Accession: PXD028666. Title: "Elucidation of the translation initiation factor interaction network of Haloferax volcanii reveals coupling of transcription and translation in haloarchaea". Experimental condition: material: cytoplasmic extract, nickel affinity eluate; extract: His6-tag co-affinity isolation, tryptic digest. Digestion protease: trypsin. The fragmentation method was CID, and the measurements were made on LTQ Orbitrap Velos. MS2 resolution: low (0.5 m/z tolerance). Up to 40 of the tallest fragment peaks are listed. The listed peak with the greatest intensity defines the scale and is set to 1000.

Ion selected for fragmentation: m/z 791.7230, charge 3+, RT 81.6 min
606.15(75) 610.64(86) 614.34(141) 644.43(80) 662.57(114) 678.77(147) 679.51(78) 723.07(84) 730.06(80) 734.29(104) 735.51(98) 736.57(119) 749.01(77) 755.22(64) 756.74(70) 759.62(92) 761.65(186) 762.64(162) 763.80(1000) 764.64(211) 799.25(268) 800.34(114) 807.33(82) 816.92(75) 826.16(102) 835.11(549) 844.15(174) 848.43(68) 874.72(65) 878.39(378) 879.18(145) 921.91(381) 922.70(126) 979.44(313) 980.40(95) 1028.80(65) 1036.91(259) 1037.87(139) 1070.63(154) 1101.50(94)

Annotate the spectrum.
m/z 662.57: y6
m/z 761.65: y7
m/z 1070.63: y10
m/z 614.34: y11++
m/z 678.77: y12++
m/z 763.80: y14++
m/z 799.25: y15++
m/z 878.39: y17++
m/z 921.91: y18++
m/z 979.44: y19++
m/z 1036.91: y20++
m/z 1101.50: y21++
m/z 848.43: b9
m/z 807.33: b16++

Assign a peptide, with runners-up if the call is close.
1) GDEDDSSAAGIERPLVVTESVAR, probability 99%

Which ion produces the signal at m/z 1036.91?
The ion at m/z 1036.91 is y20++, corresponding to the last 20 residues (DDSSAAGIERPLVVTESVAR), charge 2+.